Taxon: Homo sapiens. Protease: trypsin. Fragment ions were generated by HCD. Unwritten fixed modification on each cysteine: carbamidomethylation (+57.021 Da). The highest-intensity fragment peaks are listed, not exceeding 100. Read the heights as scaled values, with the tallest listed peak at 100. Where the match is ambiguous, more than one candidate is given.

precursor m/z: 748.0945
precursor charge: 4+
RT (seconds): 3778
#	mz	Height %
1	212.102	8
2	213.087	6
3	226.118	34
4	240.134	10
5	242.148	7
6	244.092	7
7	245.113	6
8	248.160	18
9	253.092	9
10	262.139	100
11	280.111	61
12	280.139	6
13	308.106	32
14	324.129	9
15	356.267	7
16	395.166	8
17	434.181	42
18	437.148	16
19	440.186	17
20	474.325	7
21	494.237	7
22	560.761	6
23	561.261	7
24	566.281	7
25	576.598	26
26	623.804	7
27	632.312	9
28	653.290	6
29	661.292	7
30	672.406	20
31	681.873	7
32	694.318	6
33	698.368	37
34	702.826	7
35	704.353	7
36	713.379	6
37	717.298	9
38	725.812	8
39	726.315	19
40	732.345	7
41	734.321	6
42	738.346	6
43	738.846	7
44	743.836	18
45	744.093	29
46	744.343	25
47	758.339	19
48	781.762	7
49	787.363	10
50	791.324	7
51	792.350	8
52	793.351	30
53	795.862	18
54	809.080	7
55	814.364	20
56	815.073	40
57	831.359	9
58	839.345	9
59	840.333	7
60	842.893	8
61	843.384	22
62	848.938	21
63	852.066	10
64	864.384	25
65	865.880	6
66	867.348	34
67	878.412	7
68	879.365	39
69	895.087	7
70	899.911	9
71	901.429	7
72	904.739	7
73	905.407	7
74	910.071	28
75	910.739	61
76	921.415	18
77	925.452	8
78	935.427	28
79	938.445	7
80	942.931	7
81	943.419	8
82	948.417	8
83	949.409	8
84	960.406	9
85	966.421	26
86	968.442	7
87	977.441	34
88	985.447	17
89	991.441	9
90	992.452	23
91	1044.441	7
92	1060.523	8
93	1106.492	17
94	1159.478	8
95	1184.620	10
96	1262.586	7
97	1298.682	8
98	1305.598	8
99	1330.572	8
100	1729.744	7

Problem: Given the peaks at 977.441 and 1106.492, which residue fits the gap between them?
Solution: Peak-to-peak difference 129.051; matches glutamate (E), residue mass 129.043.

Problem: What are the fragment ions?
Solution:
  242.148 IQ internal
  244.092 NE internal
  245.113 y2-NH3
  253.092 HD internal
  262.139 y2
  280.111 a2
  280.139 AAH internal
  308.106 b2
  324.129 AHD internal
  395.166 AAHD internal
  437.148 b3
  440.186 b7++
  560.761 b9++
  561.261 b9++ isotope
  576.598 y15+++
  653.290 y11++
  694.318 y12-NH3++
  702.826 y12++
  738.346 y13++
  738.846 y13++ isotope
  743.836 precursor-NH3++++
  744.093 precursor-NH3++++ isotope
  744.343 precursor-NH3++++ 2nd isotope
  787.363 y14-NH3++
  793.351 b14++
  795.862 y14++
  842.893 b15++
  864.384 y15++
  878.412 b16++
  879.365 b7
  899.911 y16++
  910.071 b24+++
  935.427 y17++
  948.417 b25+++
  960.406 y8-NH3
  977.441 y8
  992.452 b8
  1106.492 y9
  1262.586 b11
  1305.598 y11

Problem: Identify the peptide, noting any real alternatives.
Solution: CFEKNEAIQAAHDAVAQEGQCRVDDK - 0.99

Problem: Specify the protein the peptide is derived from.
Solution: Ubiquitin carboxyl-terminal hydrolase isozyme L1 (UCHL1, P09936), residues 132 to 157.

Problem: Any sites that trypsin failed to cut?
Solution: 2, located after K4 and R22.